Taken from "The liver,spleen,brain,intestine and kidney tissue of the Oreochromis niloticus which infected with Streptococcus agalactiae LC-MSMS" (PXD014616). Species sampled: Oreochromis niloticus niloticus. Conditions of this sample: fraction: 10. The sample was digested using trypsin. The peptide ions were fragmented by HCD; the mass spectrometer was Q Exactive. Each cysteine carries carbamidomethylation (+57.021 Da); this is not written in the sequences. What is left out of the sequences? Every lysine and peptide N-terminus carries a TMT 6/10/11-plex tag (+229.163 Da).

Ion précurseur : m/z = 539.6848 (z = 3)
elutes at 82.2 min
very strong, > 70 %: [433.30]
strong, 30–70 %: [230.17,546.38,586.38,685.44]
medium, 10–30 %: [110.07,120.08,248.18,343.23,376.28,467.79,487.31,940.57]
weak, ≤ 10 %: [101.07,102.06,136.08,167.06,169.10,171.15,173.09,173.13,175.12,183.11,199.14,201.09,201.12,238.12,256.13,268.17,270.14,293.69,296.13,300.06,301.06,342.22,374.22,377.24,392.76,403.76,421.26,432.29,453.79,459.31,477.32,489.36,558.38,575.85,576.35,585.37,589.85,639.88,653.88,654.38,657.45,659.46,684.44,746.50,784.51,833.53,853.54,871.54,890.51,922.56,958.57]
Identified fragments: 433.30 is y(2), 685.44 is b(5), 586.38 is b(4), 546.38 is y(3), 230.17 is cleaved tag, 376.28 is y(1), 487.31 is b(3), 940.57 is b(8)-H2O, 784.51 is b(6), 558.38 is a(4), 659.46 is y(4), 173.13 is internal SL-CO, 833.53 is y(6), 746.50 is y(5), 374.22 is b(2), 201.12 is internal SL, 459.31 is a(3), 853.54 is b(7)-H2O, 871.54 is b(7), 958.57 is b(8), 657.45 is a(5), 171.15 is internal VV-CO, 199.14 is internal VV, 183.11 is internal SL-H2O
Putative IDs:
1. GSLVVVSSLLGK [99%]
Molecular formula: C68[13C]8H135N15[15N]2O20; Explained intensity: 67%; Bonds covered: 10 of 11; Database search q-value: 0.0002; Source protein: Hydroxysteroid (11-beta) dehydrogenase 1-like a (LOC100703009, A0A669BPX0); Position in protein: 164-175; Observed mass: 1616.033 Da; Stretches of unproven order: G1-S2